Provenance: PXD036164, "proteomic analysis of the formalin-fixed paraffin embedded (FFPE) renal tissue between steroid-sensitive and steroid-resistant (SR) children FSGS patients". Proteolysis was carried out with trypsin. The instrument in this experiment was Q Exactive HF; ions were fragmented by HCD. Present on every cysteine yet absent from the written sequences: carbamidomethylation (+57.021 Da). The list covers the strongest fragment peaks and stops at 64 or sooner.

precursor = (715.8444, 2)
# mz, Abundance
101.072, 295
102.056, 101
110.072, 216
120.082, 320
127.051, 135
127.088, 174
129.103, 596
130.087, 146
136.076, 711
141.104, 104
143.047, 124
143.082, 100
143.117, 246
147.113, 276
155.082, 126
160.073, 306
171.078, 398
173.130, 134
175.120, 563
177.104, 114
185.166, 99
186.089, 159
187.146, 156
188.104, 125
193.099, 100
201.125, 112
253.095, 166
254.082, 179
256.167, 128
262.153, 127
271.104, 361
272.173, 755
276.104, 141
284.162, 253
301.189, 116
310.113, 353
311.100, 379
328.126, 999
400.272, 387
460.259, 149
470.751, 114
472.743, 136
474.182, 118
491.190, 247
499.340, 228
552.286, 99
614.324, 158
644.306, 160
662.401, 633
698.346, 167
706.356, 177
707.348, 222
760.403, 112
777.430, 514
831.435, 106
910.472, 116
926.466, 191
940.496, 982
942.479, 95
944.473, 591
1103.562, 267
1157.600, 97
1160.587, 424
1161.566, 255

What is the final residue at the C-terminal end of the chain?
Arginine, R.

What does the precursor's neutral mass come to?
The m/z less the proton mass (1.00728), all multiplied by 2, is 1429.674 Da.

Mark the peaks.
y1 +R = 175.120; y2 +P = 272.173; y3 +K = 400.272; y4 +V = 499.340; y5 +Y = 662.401; y6 +D = 777.430; y7 +Y = 940.496; y7²⁺ = 470.751; y8 +Y = 1103.562; y8²⁺ = 552.286; y9 +G = 1160.587; b1 +(fo)-N = 143.047; b2 +Q = 271.104; b3 +G = 328.126; b4 +Y = 491.190; y6-NH3 = 760.403; b2-H2O = 253.095; b2-NH3 = 254.082; b3-H2O = 310.113; b3-NH3 = 311.100; QG internal = 186.089; Q immonium = 101.072; Y immonium = 136.076

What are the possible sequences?
(fo)-NQGYYDYVKPR (fairly confident)

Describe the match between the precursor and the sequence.
The calculated value is m/z 715.8386, and the resulting error is +8.1 ppm.

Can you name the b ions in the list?
b1, b2, b3 and b4.

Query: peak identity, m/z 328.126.
The peak at m/z 328.126 comes from b3, that is, the first 3 residues (NQG), charge 1+.